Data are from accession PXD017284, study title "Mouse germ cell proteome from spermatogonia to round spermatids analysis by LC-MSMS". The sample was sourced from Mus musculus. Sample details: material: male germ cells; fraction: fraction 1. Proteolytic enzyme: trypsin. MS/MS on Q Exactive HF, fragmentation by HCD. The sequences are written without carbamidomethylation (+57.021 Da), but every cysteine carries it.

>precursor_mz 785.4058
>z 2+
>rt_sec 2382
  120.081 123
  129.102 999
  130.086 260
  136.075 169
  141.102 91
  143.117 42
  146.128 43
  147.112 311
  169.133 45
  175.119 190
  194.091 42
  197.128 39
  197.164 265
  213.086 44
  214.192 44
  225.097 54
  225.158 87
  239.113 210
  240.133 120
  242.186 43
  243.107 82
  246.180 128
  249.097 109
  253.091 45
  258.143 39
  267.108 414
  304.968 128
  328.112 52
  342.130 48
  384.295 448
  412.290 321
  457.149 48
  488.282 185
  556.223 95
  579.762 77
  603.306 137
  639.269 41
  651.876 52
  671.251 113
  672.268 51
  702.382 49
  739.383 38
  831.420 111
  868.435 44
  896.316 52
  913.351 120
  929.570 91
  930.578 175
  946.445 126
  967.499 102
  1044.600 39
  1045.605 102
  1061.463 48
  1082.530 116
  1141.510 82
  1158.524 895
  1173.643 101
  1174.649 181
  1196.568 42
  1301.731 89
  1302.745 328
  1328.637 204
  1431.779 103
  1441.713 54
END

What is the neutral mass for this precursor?
1568.797 Da, the result of (m/z minus 1.00728) times 2.

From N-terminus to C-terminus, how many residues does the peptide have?
It contains 14 residues.

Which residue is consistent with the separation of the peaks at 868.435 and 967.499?
The spacing comes out at 99.064. That corresponds to valine (V), residue mass 99.068.

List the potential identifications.
KLGLPDDEVDNQVK
P(correct): 99%

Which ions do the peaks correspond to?
y1 = 147.11; y2 = 246.18; y4 = 488.28; y5 = 603.31; y6 = 702.38; y7 = 831.42; y8 = 946.45; y9 = 1061.46; y10 = 1158.52; y10 2+ = 579.76; y12 = 1328.64; y13 = 1441.71; b2 = 242.19; b4 = 412.29; b8 = 868.44; b9 = 967.50; b10 = 1082.53; b11 = 1196.57; y1-H2O = 129.10; y1-NH3 = 130.09; y10-NH3 = 1141.51; b2-NH3 = 225.16; a2 = 214.19; a4 = 384.30; int(PDD) = 328.11; int(PDDEV) = 556.22; int(PDDEVD) = 671.25
Likely interfering peptide: HEKEDGAISTIVLR (2+), giving y1 = 175.12; b2 = 267.11; b5 = 639.27; y9 = 929.57; y10 = 1044.60; y11 = 1173.64; y12 = 1301.73